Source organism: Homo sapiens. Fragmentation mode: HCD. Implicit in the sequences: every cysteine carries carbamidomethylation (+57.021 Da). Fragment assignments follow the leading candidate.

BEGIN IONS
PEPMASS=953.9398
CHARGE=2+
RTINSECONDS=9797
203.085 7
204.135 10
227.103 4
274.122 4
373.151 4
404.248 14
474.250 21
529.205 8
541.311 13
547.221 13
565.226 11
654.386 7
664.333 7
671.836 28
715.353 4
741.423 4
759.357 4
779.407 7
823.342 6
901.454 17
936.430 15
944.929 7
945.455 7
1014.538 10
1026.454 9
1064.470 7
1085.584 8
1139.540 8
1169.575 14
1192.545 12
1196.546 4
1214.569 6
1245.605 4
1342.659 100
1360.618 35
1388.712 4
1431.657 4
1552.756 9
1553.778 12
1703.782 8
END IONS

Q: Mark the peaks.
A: 204.135 is y2, 404.248 is y4, 541.311 is y5, 654.386 is y6, 741.423 is y7, 901.454 is y8, 1014.538 is y9, 1085.584 is y10, 1245.605 is y11, 1342.659 is y12, 671.836 is y12++, 565.226 is b6, 547.221 is b6-H2O, 944.929 is precursor-H2O++, 227.103 is EP internal, 274.122 is LC internal

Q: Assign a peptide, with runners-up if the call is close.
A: FGGSSEPCALCSLHSIGK
Estimated confidence: very strong, 99%

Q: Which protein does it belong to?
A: Macrophage migration inhibitory factor (MIF, P14174), residues 50 to 67.

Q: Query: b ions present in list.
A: b6.

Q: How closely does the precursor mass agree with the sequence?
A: The calculated m/z is 953.9429, so the error is -3.3 ppm.

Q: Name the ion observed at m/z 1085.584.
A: The peak at m/z 1085.584 comes from y10, that is, the last 10 residues (ALCSLHSIGK), charge 1+.